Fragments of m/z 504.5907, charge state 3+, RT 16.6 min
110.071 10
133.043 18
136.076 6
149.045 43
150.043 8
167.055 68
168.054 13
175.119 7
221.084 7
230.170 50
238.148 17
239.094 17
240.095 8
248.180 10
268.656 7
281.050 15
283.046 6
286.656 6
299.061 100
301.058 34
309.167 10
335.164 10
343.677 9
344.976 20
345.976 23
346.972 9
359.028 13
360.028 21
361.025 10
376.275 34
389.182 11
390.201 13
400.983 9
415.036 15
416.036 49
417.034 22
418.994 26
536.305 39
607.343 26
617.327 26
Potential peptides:
1. [TMT6plex]-C[Carbamidomethyl]INC[Carbamidomethyl]QAC[Carbamidomethyl]K[TMT6plex] [99%]
PTMs: a TMT 6/10/11-plex tag on the N-terminus, carbamidomethylation on C1, carbamidomethylation on C4, carbamidomethylation on C7 and a TMT 6/10/11-plex tag on K8
Chemical formula: C55[13C]8H108N16[15N]2O18S3
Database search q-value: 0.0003
Neutral mass: 1510.750 Da
Peptide ends: one end was not made by the enzyme
Order not shown by the fragments: I2-N3, C4-Q5
Ion assignments: imm(C(cam)) = 133.043; cleaved tag = 230.170; y2²⁺ = 268.656; y1 = 376.275; b1 = 390.201; y2 = 536.305; y3 = 607.343; b3 = 617.327

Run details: Species: Oceanidesulfovibrio marinus. The sample: run type: fraction series; strain: CS1; material: cells. Digestion was done with trypsin. Which instrument and fragmentation? Q Exactive Plus and HCD.